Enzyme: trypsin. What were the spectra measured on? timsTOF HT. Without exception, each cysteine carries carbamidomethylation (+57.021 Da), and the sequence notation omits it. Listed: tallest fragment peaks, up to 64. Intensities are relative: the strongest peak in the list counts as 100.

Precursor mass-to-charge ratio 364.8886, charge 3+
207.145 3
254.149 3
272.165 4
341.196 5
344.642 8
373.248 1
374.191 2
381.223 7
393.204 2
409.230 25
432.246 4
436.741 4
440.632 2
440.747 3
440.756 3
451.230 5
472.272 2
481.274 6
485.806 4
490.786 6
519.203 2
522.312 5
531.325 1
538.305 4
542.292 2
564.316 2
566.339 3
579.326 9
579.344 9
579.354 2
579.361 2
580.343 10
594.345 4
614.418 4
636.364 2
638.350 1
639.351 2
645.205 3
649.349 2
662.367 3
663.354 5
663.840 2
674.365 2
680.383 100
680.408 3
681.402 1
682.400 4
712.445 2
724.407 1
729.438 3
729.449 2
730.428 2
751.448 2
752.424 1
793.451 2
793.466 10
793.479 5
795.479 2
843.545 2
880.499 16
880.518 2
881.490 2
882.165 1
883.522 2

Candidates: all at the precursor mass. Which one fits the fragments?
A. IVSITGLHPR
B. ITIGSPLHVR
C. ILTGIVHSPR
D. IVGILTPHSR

The peptide is IVSITGLHPR (A). Matched b and y ions per candidate: 7 for A, 2 for B, 0 for C and 2 for D.

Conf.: 0.99
Matched peaks: y3 (409.230), y4 (522.312), y5 (579.344), y6 (680.383), y7 (793.466), y8 (880.499), y8++ (440.756), y6-H2O (662.367), y6-NH3 (663.354), y8-NH3++ (432.246)